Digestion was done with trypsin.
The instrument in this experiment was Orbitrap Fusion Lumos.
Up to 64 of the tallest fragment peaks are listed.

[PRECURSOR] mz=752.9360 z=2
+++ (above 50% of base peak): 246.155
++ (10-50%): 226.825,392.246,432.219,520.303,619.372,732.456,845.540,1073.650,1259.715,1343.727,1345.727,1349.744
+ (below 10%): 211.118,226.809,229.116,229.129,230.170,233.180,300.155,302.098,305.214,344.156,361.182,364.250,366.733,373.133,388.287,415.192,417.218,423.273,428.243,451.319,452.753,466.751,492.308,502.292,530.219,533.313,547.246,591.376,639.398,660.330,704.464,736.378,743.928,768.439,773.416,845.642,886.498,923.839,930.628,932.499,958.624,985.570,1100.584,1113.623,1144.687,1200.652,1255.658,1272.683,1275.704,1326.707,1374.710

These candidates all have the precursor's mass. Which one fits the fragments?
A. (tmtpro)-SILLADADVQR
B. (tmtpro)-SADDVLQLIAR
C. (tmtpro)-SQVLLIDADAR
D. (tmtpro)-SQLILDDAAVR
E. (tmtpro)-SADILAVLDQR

Choice C ((tmtpro)-SQVLLIDADAR).

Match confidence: firm, 99%
Peaks accounted for: internal ID 229.116, y2-NH3 229.129, y2 246.155, internal IDA 300.155, internal DAD 302.098, cleaved tag 305.214, y3-NH3 344.156, y3 361.182, a1 364.250, internal DADA 373.133, b1 392.246, y4-NH3 415.192, y4 432.219, a2 492.308, b2-H2O 502.292, b2 520.303, y5-NH3 530.219, y5 547.246, a3 591.376, b3 619.372, y6 660.330, a4 704.464, b4 732.456, prec-H2O²⁺ 743.928, y7 773.416, b5 845.540, y8 886.498, a6 930.628, b6 958.624, y9 985.570, b7 1073.650, y10 1113.623, b8 1144.687, b9 1259.715
Probably mixed in: (tmtpro)-TTDNPVLVGTGMESTK(tmtpro) (3+, m/z 753.41): y1 451.319, y3 639.398, b4 736.378, y4 768.439, b6 932.499